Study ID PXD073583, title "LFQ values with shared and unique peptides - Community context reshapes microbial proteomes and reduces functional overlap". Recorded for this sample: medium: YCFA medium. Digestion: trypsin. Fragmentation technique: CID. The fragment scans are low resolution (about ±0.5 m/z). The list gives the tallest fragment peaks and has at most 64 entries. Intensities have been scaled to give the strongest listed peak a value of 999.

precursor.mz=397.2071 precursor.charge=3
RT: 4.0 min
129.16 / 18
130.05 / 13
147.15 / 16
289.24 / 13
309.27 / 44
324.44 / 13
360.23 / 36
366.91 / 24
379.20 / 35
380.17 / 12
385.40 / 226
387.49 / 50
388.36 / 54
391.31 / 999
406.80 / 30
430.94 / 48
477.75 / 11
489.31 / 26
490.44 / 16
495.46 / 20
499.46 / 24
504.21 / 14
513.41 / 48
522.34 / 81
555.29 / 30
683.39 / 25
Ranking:
* EAEKDKEAAAK (0.99)
Formula: C49H84N14O20
Calculated mass: 1188.5986 Da
Explained intensity: 72%
Organism: Butyrivibrio fibrisolvens
Measured neutral mass: 1188.599 Da
Stretches of unproven order: E1-E3
Peak identities: y6(2+) 309.27; y4 360.23; y7(2+) 366.91; p-H2O(3+) 391.31; b7-H2O(2+) 406.80; y8(2+) 430.94; y5 489.31; b10-H2O(2+) 513.41; b10(2+) 522.34; b5-H2O 555.29; b6-H2O 683.39